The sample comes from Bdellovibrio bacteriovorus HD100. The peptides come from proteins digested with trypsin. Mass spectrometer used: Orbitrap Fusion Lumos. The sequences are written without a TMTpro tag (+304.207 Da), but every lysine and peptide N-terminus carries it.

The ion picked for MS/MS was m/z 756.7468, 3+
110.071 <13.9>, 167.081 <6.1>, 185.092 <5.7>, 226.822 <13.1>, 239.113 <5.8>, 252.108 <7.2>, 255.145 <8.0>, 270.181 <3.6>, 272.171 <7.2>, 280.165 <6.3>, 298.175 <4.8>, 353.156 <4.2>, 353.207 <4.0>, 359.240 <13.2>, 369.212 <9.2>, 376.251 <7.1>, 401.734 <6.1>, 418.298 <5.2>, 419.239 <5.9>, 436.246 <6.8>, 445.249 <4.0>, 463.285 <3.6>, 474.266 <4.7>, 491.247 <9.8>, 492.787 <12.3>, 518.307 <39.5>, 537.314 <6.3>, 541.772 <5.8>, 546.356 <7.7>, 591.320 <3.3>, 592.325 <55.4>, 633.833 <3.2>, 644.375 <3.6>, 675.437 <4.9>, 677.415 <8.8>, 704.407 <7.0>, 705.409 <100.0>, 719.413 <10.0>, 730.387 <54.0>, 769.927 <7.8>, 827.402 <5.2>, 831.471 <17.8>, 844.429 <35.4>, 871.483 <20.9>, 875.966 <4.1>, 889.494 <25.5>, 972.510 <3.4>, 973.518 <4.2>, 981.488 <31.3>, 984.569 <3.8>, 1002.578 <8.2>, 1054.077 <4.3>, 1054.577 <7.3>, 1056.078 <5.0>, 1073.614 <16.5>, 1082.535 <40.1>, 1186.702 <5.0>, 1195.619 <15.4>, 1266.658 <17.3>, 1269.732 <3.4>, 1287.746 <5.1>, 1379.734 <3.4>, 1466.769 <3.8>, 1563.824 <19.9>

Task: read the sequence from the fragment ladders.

Since the precursor at m/z 756.7468 has charge 3+, its neutral mass is 2267.219 Da.

y series, reading in from the C-terminus, initial value water plus a proton (19.018):
y2 272.171: +253.153 = a gap (could be P + R, in either order)
y3 419.239: +147.068 = F
y4 518.307: +99.068 = V
y6 730.387: +212.080 = a gap (could be D + P, in either order)
y7 844.429: +114.042 = N
y8 981.488: +137.059 = H
y9 1082.535: +101.047 = T
y10 1195.619: +113.084 = L/I
y11 1266.658: +71.039 = A
y12 1379.734: +113.076 = L/I
y13 1466.769: +87.035 = S
y14 1563.824: +97.055 = P
The whole peptide (MH+) lies 704.40 above the last y ion, matching an unread stretch

b ions read from the N-terminal end; the starting point is a proton (1.007):
b1 376.251: +375.244 = A with the terminal +304.21
b2 463.285: +87.034 = S
b3 592.325: +129.040 = E
b4 705.409: +113.084 = L/I
b6 889.494: +184.085 = a gap (could be P + S, in either order)
b7 1002.578: +113.084 = L/I
b8 1073.614: +71.036 = A
b9 1186.702: +113.088 = L/I
b10 1287.746: +101.044 = T

So far the sequence reads ASELPSLALTHN[212.080]VF[253.153], with masses in place of the unread parts. L = Leu or Ile.

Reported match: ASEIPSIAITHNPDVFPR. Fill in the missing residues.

PD weighs 212.080, for the gap of 212.080.
PR weighs 253.154, for the gap of 253.153.
The peptide's calculated mass is 2267.223 Da.

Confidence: secure
Assignments:
705.409 b4
592.325 b3
730.387 y6
1082.535 y9
518.307 y4
844.429 y7
981.488 y8
889.494 b6
871.483 b6-18
1563.824 y14
1266.658 y11
1073.614 b8
1195.619 y10
110.071 imm. H
491.247 y8^2
369.212 internal-PSIA
677.415 a4
1002.578 b7
255.145 y2-17
769.927 b12^2
252.108 internal-HN
272.171 y2
376.251 b1
280.165 internal-IPS-18
167.081 internal-PS-18
419.239 y3
239.113 internal-TH
541.772 y9^2
185.092 internal-PS
827.402 y7-17
1287.746 b10
1186.702 b9
298.175 internal-IPS
353.156 internal-THN
875.966 b14^2
984.569 b7-18
1466.769 y13
463.285 b2
1379.734 y12
1269.732 b10-18
633.833 y11^2